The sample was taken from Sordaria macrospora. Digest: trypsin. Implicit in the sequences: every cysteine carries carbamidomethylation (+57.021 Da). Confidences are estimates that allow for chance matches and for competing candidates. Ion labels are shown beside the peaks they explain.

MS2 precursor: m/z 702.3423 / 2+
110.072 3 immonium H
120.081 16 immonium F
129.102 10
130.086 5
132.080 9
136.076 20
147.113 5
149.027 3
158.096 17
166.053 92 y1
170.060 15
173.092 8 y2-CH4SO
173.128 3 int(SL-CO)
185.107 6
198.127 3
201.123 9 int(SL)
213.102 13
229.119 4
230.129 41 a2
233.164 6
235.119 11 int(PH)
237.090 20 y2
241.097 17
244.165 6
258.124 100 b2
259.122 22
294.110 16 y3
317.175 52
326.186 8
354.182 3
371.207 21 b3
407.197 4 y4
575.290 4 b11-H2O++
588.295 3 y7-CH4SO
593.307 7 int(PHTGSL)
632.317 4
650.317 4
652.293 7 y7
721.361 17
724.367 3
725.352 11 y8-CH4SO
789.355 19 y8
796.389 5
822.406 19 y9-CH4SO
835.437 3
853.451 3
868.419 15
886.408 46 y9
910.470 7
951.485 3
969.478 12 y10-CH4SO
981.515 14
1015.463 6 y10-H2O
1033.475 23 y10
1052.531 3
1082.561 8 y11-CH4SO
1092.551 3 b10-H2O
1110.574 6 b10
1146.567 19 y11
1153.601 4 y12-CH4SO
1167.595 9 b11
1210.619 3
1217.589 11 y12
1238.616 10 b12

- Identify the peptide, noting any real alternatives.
  WAIFPHTGSLGAM[Oxidation], high, 99%

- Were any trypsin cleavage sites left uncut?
  Zero missed sites.

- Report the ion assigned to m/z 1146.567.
  At m/z 1146.567: y11, corresponding to the last 11 residues (IFPHTGSLGAM), charge 1+.

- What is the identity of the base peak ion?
  Ion b2 is the peak at m/z 258.124: the first 2 residues (WA), charge 1+.